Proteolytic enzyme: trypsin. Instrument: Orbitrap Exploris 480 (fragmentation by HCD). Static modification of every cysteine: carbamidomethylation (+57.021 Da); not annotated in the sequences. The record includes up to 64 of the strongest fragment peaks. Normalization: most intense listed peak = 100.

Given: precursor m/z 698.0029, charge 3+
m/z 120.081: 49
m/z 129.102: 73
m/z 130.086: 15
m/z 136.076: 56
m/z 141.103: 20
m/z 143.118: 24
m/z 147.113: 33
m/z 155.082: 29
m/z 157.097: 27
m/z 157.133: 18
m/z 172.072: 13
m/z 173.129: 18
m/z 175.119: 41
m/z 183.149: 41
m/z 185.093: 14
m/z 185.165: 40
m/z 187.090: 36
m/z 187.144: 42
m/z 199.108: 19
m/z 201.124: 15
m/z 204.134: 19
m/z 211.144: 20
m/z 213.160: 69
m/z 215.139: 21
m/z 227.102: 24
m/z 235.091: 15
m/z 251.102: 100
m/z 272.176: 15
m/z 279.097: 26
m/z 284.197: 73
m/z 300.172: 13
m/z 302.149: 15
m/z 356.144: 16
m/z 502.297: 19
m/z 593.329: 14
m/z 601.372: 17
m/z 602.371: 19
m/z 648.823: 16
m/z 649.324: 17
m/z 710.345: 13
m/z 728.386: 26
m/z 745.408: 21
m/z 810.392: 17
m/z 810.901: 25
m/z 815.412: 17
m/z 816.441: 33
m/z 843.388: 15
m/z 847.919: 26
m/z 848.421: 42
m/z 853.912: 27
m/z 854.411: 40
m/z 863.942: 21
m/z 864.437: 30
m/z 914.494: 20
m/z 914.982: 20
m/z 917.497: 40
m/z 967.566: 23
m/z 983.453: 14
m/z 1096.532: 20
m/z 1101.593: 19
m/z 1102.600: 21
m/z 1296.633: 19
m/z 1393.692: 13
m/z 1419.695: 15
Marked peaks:
147.113 → y1
204.134 → y2
593.329 → y5
1419.695 → y12
710.345 → y12++
815.412 → y14++
863.942 → y15++
279.097 → b2
129.102 → y1-H2O
130.086 → y1-NH3
843.388 → b8-H2O
251.102 → a2
120.081 → F immonium
136.076 → Y immonium
864.437 → y15++ isotope
Top candidate: DYSPPITSTMDYKFEIGK, 0.90
Mods: none; Mass error: -0.1 ppm; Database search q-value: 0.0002